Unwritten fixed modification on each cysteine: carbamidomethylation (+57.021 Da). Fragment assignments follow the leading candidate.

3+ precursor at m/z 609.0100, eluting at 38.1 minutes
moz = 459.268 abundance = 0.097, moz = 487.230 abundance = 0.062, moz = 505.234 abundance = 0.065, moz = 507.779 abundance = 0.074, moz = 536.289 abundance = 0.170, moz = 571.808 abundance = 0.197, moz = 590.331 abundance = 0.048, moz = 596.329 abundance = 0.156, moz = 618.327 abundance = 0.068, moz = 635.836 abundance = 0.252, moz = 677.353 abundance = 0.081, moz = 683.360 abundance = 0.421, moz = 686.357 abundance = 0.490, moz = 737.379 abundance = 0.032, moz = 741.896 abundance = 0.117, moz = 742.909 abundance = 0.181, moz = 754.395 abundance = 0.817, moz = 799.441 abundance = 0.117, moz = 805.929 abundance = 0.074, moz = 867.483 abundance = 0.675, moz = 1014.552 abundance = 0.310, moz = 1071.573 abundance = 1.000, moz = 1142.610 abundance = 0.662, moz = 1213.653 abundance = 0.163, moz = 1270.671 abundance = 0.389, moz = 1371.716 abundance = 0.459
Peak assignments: 459.268 y4+, 507.779 y9++, 536.289 y10++, 571.808 y11++, 596.329 y5+, 635.836 y13++, 677.353 y14-H2O++, 683.360 y6+, 686.357 y14++, 742.909 y15++, 754.395 y7+, 799.441 y16++, 867.483 y8+, 1014.552 y9+, 1071.573 y10+, 1142.610 y11+, 1213.653 y12+, 1270.671 y13+, 1371.716 y14+
First choice: NILITGAAGFIASHVANR, very strong, 99%
Modifications: none; Theoretical neutral mass: 1824.0006 Da; Mass error: +4.1 ppm; Share of listed intensity explained: 94%

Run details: Sample origin: Arabidopsis thaliana. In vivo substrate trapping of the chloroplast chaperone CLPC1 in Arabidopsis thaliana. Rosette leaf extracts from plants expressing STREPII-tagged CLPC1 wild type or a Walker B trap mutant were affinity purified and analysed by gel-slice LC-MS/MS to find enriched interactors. Sample details: material: rosette leaf, StrepTactin affinity eluate. Protease used: trypsin. These spectra were measured on Q Exactive.